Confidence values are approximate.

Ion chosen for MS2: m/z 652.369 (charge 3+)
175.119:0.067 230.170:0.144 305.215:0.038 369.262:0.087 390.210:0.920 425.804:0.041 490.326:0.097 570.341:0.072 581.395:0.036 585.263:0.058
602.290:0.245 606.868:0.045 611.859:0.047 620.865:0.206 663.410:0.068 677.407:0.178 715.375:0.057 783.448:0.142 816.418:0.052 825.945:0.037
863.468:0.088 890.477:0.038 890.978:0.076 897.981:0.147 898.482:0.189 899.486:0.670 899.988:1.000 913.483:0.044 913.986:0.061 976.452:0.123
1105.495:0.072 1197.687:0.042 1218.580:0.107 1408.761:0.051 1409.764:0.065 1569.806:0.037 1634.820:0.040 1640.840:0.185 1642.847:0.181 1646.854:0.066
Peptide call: [TMTpro]-K[TMTpro]LEC[Carbamidomethyl]TLPDGTGR, firm, 99%
Mods: a TMTpro tag on the N-terminus, a TMTpro tag on K1 and carbamidomethylation on C4 | Elemental formula: C71[13C]14H145N19[15N]4O26S | Theoretical neutral mass: 1954.0803 Da | Bond coverage: 8 of 11 | Neutral mass: 1954.085 Da | Order not fixed by the main ion series: P7-D8, G9-G11
Peaks accounted for: 175.119 [y1]; 305.215 [tag ion]; 369.262 [b1^2]; 390.210 [y4]; 425.804 [b2^2]; 490.326 [b3^2]; 570.341 [b4^2]; 585.263 [y6-17]; 602.290 [y6]; 611.859 [b5-18^2]; 620.865 [b5^2]; 677.407 [b6^2]; 715.375 [y7]; 783.448 [b8^2]; 816.418 [y8]; 976.452 [y9]; 1105.495 [y10]; 1218.580 [y11]

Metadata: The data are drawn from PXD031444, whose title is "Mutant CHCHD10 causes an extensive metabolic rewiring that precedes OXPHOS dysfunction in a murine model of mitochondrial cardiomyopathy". The sample was taken from Mus musculus. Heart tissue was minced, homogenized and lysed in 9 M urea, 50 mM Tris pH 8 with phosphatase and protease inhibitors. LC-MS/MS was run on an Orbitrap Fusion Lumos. Recorded for this sample: material: heart. Proteolysis: trypsin. Spectra were recorded on Orbitrap Fusion Lumos using HCD fragmentation.